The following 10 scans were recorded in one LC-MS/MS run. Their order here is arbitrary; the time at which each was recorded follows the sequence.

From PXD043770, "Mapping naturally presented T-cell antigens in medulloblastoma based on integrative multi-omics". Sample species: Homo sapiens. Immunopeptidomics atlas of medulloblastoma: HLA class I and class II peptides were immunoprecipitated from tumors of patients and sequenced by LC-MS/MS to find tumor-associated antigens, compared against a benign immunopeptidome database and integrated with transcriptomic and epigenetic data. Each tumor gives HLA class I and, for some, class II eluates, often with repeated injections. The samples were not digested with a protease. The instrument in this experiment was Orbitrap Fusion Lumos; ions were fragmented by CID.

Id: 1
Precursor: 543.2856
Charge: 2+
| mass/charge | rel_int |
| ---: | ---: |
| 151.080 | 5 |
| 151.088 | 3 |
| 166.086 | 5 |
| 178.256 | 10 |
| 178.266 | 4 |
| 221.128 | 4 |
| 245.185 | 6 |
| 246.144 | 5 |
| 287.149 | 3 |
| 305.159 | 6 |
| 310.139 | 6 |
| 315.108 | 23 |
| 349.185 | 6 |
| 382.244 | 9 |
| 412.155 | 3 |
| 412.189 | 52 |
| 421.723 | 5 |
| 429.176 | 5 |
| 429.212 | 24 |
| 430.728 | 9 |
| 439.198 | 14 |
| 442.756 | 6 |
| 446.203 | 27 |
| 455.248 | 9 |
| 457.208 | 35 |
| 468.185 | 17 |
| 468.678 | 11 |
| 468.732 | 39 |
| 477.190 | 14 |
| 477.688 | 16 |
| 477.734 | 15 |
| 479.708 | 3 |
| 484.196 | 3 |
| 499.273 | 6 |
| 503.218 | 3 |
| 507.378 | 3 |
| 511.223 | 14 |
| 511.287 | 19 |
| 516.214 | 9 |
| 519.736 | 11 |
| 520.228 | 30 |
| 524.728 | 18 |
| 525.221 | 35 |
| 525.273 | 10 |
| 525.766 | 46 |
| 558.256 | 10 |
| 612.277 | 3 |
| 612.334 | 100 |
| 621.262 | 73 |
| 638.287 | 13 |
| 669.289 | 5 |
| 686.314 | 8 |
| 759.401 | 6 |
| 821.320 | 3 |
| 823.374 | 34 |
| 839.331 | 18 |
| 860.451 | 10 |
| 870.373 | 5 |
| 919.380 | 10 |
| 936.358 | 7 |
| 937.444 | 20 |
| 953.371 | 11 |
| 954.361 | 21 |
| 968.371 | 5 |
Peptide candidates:
1) QPTFTEHLL: almost certain
Ion assignments: y5 612.334, b7-18(2+) 412.189, b8-18(2+) 468.732, b4-17 457.208, b7-18 823.374, b8-17 937.444, y4 511.287, b8(2+) 477.734, y7 860.451, b5-17 558.256, y3 382.244, y7(2+) 430.728, b6-18 686.314, y2 245.185, y6 759.401, b3-17 310.139, y7-18(2+) 421.723
Retention time: 60.5 min

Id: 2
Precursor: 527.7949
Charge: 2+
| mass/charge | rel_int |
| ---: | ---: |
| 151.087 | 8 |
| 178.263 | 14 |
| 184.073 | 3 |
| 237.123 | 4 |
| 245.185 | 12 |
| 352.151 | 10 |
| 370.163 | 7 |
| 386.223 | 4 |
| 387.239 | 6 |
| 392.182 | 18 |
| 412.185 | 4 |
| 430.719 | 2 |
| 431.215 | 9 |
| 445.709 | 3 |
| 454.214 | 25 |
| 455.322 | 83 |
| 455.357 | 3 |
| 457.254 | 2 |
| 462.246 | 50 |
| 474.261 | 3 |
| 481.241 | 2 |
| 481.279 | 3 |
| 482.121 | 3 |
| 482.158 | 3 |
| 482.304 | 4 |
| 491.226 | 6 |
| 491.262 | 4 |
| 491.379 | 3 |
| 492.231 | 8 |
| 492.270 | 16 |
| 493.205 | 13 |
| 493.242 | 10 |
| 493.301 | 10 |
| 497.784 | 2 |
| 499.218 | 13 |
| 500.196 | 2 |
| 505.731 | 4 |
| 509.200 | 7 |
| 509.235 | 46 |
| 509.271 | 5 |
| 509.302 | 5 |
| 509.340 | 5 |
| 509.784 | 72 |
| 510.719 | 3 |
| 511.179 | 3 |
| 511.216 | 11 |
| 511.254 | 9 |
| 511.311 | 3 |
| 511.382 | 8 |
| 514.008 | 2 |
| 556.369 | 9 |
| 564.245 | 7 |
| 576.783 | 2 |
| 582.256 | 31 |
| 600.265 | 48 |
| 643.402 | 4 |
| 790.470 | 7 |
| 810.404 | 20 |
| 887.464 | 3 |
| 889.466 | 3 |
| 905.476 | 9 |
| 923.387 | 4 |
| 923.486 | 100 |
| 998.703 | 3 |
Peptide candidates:
1) TYFSTPLLL: almost certain
Ion assignments: b8 923.486, y4 455.322, b5 600.265, b5-18 582.256, b7 810.404, b4 499.218, y2 245.185, b8-18 905.476, y5 556.369, y7 790.470, a2 237.123, b3 412.185, y6 643.402
Retention time: 92.3 min

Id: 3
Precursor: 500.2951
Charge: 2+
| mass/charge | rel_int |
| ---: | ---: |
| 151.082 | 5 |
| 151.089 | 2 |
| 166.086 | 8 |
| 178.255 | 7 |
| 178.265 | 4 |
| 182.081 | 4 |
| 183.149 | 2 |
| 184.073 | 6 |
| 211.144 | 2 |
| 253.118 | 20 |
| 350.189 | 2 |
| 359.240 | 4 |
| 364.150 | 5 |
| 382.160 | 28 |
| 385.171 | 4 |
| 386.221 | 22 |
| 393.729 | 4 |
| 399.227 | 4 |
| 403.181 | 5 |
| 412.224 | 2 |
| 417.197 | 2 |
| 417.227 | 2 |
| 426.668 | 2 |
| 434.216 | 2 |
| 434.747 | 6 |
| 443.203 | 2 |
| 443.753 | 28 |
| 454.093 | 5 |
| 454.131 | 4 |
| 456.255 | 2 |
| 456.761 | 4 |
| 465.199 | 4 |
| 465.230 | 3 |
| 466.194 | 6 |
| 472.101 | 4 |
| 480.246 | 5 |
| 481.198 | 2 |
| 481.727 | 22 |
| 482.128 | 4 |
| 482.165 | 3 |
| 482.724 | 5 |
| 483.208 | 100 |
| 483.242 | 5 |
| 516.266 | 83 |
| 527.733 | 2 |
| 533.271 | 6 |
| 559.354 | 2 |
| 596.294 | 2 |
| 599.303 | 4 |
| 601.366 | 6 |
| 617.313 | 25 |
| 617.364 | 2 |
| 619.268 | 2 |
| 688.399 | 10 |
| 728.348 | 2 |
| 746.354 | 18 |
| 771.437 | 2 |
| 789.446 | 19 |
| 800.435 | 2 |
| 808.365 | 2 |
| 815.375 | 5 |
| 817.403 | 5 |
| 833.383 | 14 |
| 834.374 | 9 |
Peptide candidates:
1) LPTSLERAL: almost certain
Ion assignments: y8(2+) 443.753, y7-18(2+) 386.221, y7 789.446, y6 688.399, y5 601.366, b8(2+) 434.747, y3 359.240, b4 399.227, y7-18 771.437, a2 183.149, b2 211.144
Probable co-eluting peptide: TATEITESF (2+, m/z 499.74): y1 166.086, y2 253.118, y3 382.160, b4 403.181, y4 483.208, b5 516.266, y5 596.294, b6 617.313, b7 746.354, b8 833.383
Retention time: 57.6 min

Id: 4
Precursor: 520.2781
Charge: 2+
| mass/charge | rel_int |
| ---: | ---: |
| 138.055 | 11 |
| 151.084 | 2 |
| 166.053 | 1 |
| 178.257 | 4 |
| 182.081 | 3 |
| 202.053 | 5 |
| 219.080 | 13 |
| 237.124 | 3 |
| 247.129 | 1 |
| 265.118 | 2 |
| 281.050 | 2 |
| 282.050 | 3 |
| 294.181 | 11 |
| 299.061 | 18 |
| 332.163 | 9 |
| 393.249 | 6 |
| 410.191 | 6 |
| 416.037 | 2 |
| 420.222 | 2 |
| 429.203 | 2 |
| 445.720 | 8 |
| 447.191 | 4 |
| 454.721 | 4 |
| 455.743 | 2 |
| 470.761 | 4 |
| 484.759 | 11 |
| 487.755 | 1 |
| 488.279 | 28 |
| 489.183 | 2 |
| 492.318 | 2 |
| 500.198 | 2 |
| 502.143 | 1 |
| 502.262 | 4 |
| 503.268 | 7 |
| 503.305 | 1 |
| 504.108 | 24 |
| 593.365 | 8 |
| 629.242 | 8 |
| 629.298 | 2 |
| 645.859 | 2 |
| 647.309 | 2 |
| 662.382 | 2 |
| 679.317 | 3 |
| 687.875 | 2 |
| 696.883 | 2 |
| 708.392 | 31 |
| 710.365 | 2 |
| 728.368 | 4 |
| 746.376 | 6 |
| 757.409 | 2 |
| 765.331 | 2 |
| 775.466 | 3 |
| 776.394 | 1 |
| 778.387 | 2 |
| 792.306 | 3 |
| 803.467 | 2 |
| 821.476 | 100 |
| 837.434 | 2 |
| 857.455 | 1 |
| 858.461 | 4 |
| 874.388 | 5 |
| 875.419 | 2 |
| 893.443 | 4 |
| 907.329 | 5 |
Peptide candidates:
1) AM(ox)LDTVVFK: almost certain
Ion assignments: y7 821.476, y6 708.392, prec-64(2+) 488.279, b2 219.080, y2 294.181, y8(2+) 484.759, b3 332.163, y5 593.365, y3 393.249, b7 746.376, b7-18 728.368, b8 893.443, b4 447.191, b6-18 629.298, y4 492.318, y7-18 803.467, b6 647.309
Retention time: 54.2 min

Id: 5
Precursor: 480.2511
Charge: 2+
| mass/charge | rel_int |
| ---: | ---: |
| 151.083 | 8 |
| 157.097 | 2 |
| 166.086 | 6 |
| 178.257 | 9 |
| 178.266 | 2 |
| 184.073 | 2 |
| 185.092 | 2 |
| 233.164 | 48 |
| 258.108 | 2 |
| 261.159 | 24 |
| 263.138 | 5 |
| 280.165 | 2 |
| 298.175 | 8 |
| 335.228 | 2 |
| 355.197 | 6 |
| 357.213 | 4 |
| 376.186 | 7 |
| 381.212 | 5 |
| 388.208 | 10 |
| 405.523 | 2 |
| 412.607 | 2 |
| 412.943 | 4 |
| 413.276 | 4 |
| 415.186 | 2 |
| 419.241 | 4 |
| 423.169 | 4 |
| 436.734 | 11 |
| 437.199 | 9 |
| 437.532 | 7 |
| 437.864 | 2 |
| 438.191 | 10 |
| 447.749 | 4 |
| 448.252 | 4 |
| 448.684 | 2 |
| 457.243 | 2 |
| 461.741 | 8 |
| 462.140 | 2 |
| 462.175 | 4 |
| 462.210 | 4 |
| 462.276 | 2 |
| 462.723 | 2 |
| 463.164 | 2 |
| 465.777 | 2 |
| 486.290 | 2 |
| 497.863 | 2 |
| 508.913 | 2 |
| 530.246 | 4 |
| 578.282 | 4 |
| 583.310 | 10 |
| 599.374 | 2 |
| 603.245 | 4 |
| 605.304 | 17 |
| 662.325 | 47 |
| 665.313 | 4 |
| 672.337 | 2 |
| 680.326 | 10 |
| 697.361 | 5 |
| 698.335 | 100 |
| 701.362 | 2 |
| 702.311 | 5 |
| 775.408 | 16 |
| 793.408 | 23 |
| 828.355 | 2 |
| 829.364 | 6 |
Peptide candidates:
1) SPLGGERPF: almost certain
Ion assignments: y6 662.325, y5 605.304, y7 775.408, y8(2+) 436.734, y7(2+) 388.208, b3 298.175, b4 355.197, y1 166.086, b7 697.361, y2 263.138, y3 419.241, b2 185.092, a2 157.097, b3-18 280.165
Probable co-eluting peptide: FIDTTSKF (2+, m/z 479.75): b2 261.159, b3 376.186, y3 381.212, b5 578.282, y5 583.310, b6 665.313, y6 698.335, b7 793.408
Retention time: 48.4 min

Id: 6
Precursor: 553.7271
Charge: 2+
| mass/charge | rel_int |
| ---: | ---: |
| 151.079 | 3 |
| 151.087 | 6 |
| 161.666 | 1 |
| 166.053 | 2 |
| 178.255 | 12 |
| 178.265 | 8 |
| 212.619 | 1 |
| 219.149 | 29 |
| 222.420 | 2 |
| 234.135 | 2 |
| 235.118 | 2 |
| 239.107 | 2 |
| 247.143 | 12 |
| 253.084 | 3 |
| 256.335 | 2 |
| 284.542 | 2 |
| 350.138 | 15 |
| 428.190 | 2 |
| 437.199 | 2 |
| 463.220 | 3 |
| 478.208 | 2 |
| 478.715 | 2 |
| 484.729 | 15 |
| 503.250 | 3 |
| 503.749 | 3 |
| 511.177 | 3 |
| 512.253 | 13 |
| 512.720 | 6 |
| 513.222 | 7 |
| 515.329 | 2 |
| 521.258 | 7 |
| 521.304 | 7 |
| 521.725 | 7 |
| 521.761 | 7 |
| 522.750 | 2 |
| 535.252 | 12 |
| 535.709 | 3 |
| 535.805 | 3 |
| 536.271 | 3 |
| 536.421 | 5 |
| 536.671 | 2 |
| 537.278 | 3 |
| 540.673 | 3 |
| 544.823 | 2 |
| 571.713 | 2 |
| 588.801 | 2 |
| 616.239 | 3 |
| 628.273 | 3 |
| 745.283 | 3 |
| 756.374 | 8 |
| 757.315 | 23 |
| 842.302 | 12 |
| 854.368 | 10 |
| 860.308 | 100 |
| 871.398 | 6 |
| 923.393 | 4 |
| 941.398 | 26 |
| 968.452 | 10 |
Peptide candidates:
1) FVDEHEPSM(ox): almost certain
Ion assignments: y7 860.308, a2 219.149, b8 941.398, b6 757.315, y3 350.138, y7-18 842.302, b2 247.143, b7 854.368, prec-64(2+) 521.725, b8-18 923.393, y6 745.283, internal-DEHE 511.177, b5 628.273, y5 616.239, y2 253.084, y1 166.053
Retention time: 30.7 min

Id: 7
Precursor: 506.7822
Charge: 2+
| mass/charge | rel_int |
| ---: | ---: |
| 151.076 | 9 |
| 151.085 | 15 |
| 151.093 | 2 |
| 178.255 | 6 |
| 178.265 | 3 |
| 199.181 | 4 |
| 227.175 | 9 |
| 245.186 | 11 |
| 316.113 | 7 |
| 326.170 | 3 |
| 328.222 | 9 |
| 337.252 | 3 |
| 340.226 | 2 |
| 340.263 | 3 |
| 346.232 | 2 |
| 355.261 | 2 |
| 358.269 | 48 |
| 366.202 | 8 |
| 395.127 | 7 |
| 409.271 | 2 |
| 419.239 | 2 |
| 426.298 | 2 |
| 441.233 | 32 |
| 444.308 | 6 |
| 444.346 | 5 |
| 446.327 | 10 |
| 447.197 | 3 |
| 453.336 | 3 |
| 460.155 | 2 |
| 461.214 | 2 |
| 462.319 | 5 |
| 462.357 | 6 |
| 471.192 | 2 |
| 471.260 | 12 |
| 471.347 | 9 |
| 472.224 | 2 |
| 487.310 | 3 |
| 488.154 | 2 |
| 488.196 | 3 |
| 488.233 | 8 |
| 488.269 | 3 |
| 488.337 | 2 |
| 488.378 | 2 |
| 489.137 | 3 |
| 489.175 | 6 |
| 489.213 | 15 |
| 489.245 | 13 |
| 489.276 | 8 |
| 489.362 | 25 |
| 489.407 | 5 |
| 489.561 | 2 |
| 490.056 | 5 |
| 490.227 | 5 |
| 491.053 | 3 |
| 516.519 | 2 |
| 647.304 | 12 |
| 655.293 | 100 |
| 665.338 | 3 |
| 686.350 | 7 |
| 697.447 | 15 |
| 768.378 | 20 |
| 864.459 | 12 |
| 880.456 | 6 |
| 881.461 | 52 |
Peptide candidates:
1) DAEPLEIIL: highly likely
Ion assignments: b6 655.293, b8 881.461, y3 358.269, b7 768.378, y6 697.447, y2 245.186, y2-18 227.175, b3 316.113, y4 487.310
Retention time: 93.8 min

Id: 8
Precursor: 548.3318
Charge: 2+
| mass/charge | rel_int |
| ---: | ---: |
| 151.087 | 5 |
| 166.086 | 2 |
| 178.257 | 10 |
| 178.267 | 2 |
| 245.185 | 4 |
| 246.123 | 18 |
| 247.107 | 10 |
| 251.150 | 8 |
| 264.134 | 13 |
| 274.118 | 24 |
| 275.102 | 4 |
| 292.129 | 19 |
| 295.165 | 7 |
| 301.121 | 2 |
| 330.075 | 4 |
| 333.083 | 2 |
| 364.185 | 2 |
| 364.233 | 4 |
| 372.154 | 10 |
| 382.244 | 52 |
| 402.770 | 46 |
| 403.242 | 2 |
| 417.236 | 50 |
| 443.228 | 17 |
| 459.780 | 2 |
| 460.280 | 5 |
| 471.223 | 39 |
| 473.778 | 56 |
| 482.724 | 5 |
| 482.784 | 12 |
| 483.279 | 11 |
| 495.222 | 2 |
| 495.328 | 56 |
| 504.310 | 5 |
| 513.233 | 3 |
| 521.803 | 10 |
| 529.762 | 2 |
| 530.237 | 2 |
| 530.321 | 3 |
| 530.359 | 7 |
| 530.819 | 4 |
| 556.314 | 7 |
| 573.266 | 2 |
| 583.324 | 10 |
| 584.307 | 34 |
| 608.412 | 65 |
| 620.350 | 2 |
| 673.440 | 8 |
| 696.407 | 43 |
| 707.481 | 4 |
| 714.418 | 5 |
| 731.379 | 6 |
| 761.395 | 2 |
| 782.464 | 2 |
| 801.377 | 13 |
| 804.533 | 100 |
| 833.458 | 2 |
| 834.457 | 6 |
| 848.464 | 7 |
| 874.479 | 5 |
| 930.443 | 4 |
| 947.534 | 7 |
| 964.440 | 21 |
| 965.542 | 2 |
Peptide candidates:
1) QYPVIIHLI: almost certain
Ion assignments: y7 804.533, y5 608.412, y4 495.328, b8-18(2+) 473.778, y3 382.244, b7-18(2+) 417.236, y7(2+) 402.770, b6-18 696.407, b4-17 471.223, b5-17 584.307, b2-18 274.118, b2 292.129, a2 264.134, b8(2+) 482.784, b3-17 372.154, b5-18 583.324, internal-IH 251.150, internal-PVIIHL 673.440, b8-17 947.534, b7-17 834.457, b6 714.418, y3-18 364.233, y2 245.185, y6 707.481, b2-17 275.102, b7-18 833.458
Retention time: 78.1 min

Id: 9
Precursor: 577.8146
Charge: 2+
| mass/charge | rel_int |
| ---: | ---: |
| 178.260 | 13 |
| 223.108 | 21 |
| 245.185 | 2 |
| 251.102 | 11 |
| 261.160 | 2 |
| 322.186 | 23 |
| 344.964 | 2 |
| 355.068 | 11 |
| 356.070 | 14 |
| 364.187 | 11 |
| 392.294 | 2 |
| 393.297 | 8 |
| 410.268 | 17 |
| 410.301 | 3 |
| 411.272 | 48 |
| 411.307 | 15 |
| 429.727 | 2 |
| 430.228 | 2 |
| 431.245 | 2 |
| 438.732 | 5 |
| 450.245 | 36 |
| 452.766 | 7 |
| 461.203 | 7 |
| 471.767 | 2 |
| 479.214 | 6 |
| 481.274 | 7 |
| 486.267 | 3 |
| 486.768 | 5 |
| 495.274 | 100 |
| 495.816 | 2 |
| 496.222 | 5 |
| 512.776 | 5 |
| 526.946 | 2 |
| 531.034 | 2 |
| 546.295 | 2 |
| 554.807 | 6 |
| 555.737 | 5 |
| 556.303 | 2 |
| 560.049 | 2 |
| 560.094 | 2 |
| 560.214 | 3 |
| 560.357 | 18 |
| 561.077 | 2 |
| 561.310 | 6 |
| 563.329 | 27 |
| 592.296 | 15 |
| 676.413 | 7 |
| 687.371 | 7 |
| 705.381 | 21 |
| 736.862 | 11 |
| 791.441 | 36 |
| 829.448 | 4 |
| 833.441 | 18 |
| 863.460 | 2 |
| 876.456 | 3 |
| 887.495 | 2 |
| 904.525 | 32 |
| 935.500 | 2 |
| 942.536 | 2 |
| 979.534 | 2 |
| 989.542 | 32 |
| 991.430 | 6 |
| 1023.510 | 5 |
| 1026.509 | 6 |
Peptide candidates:
1) SYIDLLQRF: almost certain
Ion assignments: b8(2+) 495.274, y6 791.441, y3 450.245, b8 989.542, y7 904.525, y4 563.329, y2 322.186, a2 223.108, b6 705.381, b7 833.441, b5 592.296, b3 364.187, b2 251.102, y7(2+) 452.766, y5 676.413, b4-18 461.203, b6-18 687.371, b4 479.214, b8-18(2+) 486.267, y7-17 887.495
Retention time: 81.9 min

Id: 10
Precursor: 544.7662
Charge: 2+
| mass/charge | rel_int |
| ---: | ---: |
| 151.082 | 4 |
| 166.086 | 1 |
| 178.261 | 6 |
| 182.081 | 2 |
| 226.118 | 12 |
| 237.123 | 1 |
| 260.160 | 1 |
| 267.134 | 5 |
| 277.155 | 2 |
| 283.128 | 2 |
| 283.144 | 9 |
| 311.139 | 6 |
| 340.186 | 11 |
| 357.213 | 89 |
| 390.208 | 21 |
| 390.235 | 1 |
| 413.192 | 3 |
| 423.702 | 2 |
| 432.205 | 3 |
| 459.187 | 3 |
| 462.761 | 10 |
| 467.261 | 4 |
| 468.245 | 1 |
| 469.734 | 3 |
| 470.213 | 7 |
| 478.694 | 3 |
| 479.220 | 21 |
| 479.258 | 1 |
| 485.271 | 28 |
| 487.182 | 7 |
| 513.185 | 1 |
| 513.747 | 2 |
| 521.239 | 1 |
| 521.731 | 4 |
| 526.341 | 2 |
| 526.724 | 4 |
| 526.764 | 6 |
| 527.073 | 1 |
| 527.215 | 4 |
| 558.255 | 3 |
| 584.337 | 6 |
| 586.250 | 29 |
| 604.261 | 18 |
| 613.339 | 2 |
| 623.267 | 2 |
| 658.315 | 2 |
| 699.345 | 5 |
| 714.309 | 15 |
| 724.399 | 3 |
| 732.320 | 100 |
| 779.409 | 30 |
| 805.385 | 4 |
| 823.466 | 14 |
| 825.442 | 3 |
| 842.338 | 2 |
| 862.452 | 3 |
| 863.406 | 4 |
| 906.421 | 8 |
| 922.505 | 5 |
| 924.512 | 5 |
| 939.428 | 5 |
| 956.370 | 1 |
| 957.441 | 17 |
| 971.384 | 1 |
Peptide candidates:
1) EPDYVQPQL: almost certain
Ion assignments: b6 732.320, y3 357.213, b5-18 586.250, y4 485.271, b5 604.261, b6-18 714.309, internal-QP 226.118, y3-17 340.186, b4-18 487.182, y5 584.337, b8-18 939.428, y4-18 467.261, y2 260.160, y4-17 468.245
Retention time: 60.6 min